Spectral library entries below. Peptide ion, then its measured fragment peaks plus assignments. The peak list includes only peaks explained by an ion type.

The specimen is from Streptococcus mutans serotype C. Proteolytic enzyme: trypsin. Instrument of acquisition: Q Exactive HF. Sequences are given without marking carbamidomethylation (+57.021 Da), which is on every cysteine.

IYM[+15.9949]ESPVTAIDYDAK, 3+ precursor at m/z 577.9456
129.103  279 <y1-H2O>
130.086  51 <y1-NH3>
136.076  1000 <Y immonium>
147.113  148 <y1>
200.141  36 <y2-H2O>
201.123  161 <y2-NH3>
218.150  125 <y2>
249.160  173 <a2>
277.153  37 <b2>
300.156  45 <int AID>
333.176  47 <y3>
496.241  56 <y4>
611.264  155 <y5>
640.269  38 <b5>
724.347  104 <y6>
795.391  40 <y7>
896.431  122 <y8>
Conf.: confident, 99%

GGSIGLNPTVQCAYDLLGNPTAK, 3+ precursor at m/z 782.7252
171.113  63 <int IG>
181.097  86 <int PT-H2O>
199.108  66 <int PT>
201.123  191 <y2-NH3>
202.082  53 <b3>
204.081  46 <int CA-CO>
218.150  209 <y2>
228.133  75 <int LN>
232.075  52 <int CA>
235.107  46 <int AY>
279.097  60 <int YD>
285.156  62 <y6-H2O 2+>
287.172  56 <a4>
297.155  68 <b4-H2O>
315.166  51 <b4>
319.196  59 <y3>
354.175  67 <b5-H2O>
372.185  59 <b5>
398.240  137 <y4-H2O>
416.249  734 <y4>
426.236  75 <int LNPT>
457.275  60 <a6>
467.260  145 <b6-H2O>
485.271  64 <b6>
510.164  59 <int CAYD>
530.294  142 <y5>
581.299  81 <b7-H2O>
587.316  1000 <y6>
700.399  479 <y7>
779.395  51 <b9-H2O>
813.478  237 <y8>
878.461  78 <b10-H2O>
896.480  76 <b10>
928.506  479 <y9>
1091.577  307 <y10>
1162.600  75 <y11>
1322.634  86 <y12>
1450.712  53 <y13>
Conf.: probable, 90%

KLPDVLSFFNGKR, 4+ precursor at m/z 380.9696
120.081  972 <F immonium>
175.119  222 <y1>
207.113  1000 <int SF-CO>
213.087  259 <int PD>
235.107  123 <int SF>
311.174  82 <y5 2+>
312.153  397 <int PDV>
360.234  214 <y3>
384.710  102 <y6 2+>
428.227  291 <y7 2+>
454.267  213 <b4>
457.245  100 <y4-NH3>
474.277  589 <y4>
525.335  96 <a5>
536.304  69 <b5-NH3>
553.331  286 <b5>
604.313  75 <y5-NH3>
621.343  948 <y5>
Conf.: confident, 99%